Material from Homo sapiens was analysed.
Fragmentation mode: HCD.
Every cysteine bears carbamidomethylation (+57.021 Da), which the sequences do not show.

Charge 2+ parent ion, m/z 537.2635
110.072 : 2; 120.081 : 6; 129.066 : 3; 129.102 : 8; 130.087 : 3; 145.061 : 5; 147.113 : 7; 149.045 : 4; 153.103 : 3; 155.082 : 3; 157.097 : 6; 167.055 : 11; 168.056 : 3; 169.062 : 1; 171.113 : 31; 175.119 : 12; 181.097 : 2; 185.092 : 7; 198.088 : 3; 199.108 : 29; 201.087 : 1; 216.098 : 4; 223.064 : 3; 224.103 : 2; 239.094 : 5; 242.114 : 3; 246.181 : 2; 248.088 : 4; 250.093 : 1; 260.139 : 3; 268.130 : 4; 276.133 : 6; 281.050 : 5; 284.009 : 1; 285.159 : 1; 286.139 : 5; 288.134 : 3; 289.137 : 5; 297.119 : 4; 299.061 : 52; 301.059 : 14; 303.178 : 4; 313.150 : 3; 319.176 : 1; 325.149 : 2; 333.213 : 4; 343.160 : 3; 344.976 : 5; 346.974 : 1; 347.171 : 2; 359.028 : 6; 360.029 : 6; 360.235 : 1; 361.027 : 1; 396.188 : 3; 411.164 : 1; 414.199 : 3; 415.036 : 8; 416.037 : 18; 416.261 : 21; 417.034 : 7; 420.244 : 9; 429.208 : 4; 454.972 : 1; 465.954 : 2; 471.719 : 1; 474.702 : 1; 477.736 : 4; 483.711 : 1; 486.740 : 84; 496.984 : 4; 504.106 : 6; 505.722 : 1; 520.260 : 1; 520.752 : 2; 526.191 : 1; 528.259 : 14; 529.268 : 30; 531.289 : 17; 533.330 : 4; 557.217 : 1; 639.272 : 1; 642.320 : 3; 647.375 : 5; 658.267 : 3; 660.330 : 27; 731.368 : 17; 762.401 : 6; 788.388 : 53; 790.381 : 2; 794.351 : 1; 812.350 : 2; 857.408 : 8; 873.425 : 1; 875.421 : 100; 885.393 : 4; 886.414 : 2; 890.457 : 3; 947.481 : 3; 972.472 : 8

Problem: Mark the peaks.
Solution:
  175.12 y1 +R
  303.18 y2 +Q
  416.26 y3 +L
  531.29 y4 +D
  660.33 y5 +E
  731.37 y6 +A
  788.39 y7 +G
  875.42 y8 +S
  972.47 y9 +P
  486.74 y9^2
  199.11 b2 +TP
  286.14 b3 +S
  343.16 b4 +G
  414.20 b5 +A
  658.27 b7 +ED
  642.32 y5-H2O
  857.41 y8-H2O
  429.21 y8-H2O^2
  477.74 y9-H2O^2
  181.10 b2-H2O
  268.13 b3-H2O
  325.15 b4-H2O
  396.19 b5-H2O
  171.11 a2
  528.26 precursor-H2O^2
  129.07 internal-GA
  145.06 internal-SG
  157.10 internal-PS-CO
  185.09 internal-PS
  198.09 internal-SGA-H2O
  201.09 internal-AE
  216.10 internal-SGA
  224.10 internal-PSG-H2O
  242.11 internal-PSG
  313.15 internal-PSGA
  557.22 internal-PSGAED

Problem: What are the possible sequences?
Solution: TPSGAEDLQR, 99%

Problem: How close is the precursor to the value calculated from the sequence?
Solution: Theory gives m/z 537.2647; the error is then -2.3 ppm.

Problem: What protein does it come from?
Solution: Retinol dehydrogenase 5 (RDH5, Q92781), residues 61 to 70.

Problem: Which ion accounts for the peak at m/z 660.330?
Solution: At m/z 660.330: y5, corresponding to the last 5 residues (EDLQR), charge 1+.

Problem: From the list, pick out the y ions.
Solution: y1, y2, y3, y4, y5, y6, y7, y8 and y9.